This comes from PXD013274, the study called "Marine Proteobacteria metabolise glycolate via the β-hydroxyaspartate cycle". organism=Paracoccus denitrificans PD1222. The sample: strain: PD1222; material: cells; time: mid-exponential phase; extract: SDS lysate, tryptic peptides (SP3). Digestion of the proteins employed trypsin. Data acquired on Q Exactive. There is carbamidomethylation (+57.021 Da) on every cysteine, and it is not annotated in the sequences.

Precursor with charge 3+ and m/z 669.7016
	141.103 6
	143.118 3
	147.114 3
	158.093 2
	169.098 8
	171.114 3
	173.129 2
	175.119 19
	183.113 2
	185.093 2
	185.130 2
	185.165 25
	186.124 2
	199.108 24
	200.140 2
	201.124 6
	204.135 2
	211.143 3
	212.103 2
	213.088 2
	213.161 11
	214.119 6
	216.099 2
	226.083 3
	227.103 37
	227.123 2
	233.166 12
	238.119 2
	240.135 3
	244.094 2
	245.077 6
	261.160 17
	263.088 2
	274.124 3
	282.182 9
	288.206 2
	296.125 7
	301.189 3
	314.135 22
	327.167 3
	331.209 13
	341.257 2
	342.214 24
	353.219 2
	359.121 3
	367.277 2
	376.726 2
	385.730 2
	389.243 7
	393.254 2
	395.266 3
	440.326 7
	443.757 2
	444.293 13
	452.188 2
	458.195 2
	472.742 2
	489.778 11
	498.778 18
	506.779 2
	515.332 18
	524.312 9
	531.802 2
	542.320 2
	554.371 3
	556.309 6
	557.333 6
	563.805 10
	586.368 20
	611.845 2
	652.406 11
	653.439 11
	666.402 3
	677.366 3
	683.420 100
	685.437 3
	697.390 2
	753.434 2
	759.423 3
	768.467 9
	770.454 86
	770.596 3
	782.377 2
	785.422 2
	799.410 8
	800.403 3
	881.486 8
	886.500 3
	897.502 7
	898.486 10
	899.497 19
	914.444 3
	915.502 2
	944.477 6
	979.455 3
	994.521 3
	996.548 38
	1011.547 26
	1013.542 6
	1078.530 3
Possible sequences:
1. IVKVNVDENPESPAALGVR (secure)
Modifications: none
Chemical formula: C87H147N25O29
Calculated monoisotopic mass: 2006.0797 Da
Matched intensity: 75%
Bond coverage: 16 of 18
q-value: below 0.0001
Observed mass: 2006.083 Da
Fragment assignments:
141.103  int PA-CO
143.118  int LG-CO
158.093  y(1)-NH3
169.098  int PA
171.114  int LG
175.119  y(1)
185.093  int SP
185.130  int AL
185.165  a(2)
186.124  int VN-CO
199.108  int PE-CO
212.103  int NP
213.161  b(2)
214.119  int VN
216.099  int EN-CO
226.083  int EN-H2O
227.103  int PE
240.135  int PAA
244.094  int EN
245.077  int DE
296.125  int PES-H2O
314.135  int PES
327.167  int SPAA
331.209  y(3)
341.257  b(3)
342.214  y(7)²⁺
353.219  int PAAL
359.121  int DEN
376.726  y(8)-H2O²⁺
385.730  y(8)²⁺
440.326  b(4)
444.293  y(4)
489.778  y(10)-H2O²⁺
498.778  y(10)²⁺
515.332  y(5)
554.371  b(5)
586.368  y(6)
653.439  b(6)
666.402  y(7)-NH3
683.420  y(7)
753.434  y(8)-NH3
768.467  b(7)
770.454  y(8)
881.486  y(9)-H2O
897.502  b(8)
899.497  y(9)
994.521  b(9)-NH3
996.548  y(10)
1011.547  b(9)